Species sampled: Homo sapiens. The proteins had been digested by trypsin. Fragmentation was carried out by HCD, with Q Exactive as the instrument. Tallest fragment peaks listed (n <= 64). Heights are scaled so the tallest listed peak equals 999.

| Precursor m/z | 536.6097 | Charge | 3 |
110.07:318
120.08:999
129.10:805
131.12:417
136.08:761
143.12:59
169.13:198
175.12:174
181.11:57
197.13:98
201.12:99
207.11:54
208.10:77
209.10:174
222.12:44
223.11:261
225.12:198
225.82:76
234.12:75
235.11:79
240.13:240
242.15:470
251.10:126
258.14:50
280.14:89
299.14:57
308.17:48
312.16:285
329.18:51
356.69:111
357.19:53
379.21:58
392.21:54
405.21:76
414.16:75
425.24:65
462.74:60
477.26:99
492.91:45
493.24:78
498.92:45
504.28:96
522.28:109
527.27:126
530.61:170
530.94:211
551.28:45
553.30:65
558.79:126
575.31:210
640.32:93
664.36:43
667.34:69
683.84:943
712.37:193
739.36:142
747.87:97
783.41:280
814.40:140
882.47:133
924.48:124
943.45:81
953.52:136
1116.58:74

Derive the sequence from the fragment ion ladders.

With a charge of 3+, the precursor at m/z 536.6097 amounts to 1606.807 Da as a neutral molecule.

y series, reading in from the C-terminus, initial value water plus a proton (19.018):
y1 175.12: +156.10 = R
y3 405.21: +230.09 = possibly E + T, or M + V (order not shown)
y4 504.28: +99.07 = V
y5 575.31: +71.03 = A
y6 712.37: +137.06 = H
y7 783.41: +71.04 = A
y8 882.47: +99.06 = V
y9 953.52: +71.05 = A
y10 1116.58: +163.06 = Y
Beyond the last y ion, up to the whole peptide (MH+): 491.23 = an unassigned stretch

b ladder as read from the N-terminus, with a proton (1.007) as the base:
b2 242.15: +241.14 = possibly L/I + Q (order not shown)
b3 329.18: +87.03 = S

Across the two ladders, b 329.18 to the complement of y 1116.58: 163.06 = Y

Partial sequence: <gap 241.14>SYYAVAHAV<gap 230.09>R.

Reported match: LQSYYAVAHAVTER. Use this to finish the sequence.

- LQ: calculated 241.143, observed 241.14
- TE: calculated 230.090, observed 230.09
Its calculated mass is 1606.810 Da, and the precursor gives 1606.807.

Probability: 0.99
Fragment matches:
* 110.07 = imm. H
* 136.08 = imm. Y
* 175.12 = y1
* 181.11 = int AH-CO
* 201.12 = int VT
* 207.11 = int YA-CO
* 209.10 = int AH
* 223.11 = int SY-CO
* 225.12 = b2-NH3
* 235.11 = int YA
* 242.15 = b2
* 251.10 = int SY
* 280.14 = int AHA
* 308.17 = int VAH
* 312.16 = b3-NH3
* 329.18 = b3
* 356.69 = y6++
* 379.21 = int AVAH
* 392.21 = y7++
* 405.21 = y3
* 414.16 = int SYY
* 477.26 = y9++
* 498.92 = y13+++
* 504.28 = y4
* 530.61 = precursor-H2O+++
* 530.94 = precursor-NH3+++
* 558.79 = y10++
* 575.31 = y5
* 640.32 = y11++
* 683.84 = y12++
* 712.37 = y6
* 739.36 = y13-NH3++
* 747.87 = y13++
* 783.41 = y7
* 882.47 = y8
* 953.52 = y9
* 1116.58 = y10